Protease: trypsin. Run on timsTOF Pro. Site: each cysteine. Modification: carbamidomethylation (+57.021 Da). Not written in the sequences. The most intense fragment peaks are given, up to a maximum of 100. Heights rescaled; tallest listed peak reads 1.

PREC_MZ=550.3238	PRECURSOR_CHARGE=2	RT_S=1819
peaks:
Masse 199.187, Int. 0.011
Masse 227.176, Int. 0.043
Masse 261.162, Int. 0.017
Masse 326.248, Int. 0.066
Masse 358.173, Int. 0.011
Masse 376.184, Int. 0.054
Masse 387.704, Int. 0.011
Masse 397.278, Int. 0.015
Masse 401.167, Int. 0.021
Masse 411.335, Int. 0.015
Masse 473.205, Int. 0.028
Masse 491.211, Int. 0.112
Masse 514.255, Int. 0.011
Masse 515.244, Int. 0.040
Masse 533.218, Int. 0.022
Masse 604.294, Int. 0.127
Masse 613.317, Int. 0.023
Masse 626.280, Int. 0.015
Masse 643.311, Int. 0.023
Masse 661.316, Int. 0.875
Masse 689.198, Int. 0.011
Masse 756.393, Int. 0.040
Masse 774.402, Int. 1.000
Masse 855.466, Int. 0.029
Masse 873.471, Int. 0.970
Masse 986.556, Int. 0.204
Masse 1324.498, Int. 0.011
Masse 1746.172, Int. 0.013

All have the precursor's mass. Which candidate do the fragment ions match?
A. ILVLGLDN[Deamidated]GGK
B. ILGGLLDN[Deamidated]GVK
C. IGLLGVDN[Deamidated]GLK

Answer: A
Matched b and y ions: 10 for A, 3 for B and 2 for C.

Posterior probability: 0.98
What each peak is: y4+ = 376.184, y5+ = 491.211, y6+ = 604.294, y7+ = 661.316, y8+ = 774.402, y8++ = 387.704, y9+ = 873.471, y10+ = 986.556, b2+ = 227.176, b3+ = 326.248, y4-H2O+ = 358.173, y5-H2O+ = 473.205, y7-H2O+ = 643.311, y8-H2O+ = 756.393, y9-H2O+ = 855.466, int. GLDN[Deamidated] = 401.167